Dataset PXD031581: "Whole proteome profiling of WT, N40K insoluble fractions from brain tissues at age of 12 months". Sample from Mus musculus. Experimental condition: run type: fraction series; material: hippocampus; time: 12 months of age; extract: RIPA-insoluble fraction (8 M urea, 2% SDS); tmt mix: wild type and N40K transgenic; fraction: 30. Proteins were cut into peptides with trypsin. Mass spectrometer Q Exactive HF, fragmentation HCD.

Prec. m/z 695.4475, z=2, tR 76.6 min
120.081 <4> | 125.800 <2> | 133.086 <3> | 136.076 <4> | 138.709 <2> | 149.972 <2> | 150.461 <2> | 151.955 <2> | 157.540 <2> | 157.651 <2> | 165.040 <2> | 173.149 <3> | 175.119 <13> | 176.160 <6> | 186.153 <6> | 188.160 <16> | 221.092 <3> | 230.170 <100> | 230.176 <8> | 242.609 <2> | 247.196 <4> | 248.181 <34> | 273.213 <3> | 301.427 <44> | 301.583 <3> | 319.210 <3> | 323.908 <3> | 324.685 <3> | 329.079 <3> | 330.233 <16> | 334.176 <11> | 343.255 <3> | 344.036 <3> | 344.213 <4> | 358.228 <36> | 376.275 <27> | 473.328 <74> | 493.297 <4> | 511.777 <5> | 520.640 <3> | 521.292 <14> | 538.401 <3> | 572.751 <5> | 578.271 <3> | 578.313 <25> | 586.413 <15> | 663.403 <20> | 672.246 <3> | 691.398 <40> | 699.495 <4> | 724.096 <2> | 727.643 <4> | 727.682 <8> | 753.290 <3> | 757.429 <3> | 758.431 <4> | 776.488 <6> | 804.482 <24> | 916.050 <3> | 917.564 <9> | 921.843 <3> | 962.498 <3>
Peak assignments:
376.275,y1 +K[TMT6plex]
473.328,y2 +P
586.413,y3 +L
699.495,y4 +I
358.228,b1 +[TMT6plex]-Q
521.292,b2 +Y
578.313,b3 +G
691.398,b4 +L
804.482,b5 +I
917.564,b6 +L
330.233,a1
493.297,a2
663.403,a4
776.488,a5
221.092,int YG
334.176,int YGL
136.076,imm(Y)
230.170,intact tag
Top hit: [TMT6plex]-QYGLILPK[TMT6plex]
Chance of being right: 99%
Runners-up: none in contention
Monoisotopic mass: 1388.8797 Da | Error: +0.5 ppm | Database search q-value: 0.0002 | Protein: Nuclear speckle splicing regulatory protein 1 (Nsrp1, Q5NCR9) | Protein positions: 7-14 | Measured neutral mass: 1388.880 Da | Order not fixed by the main ion series: none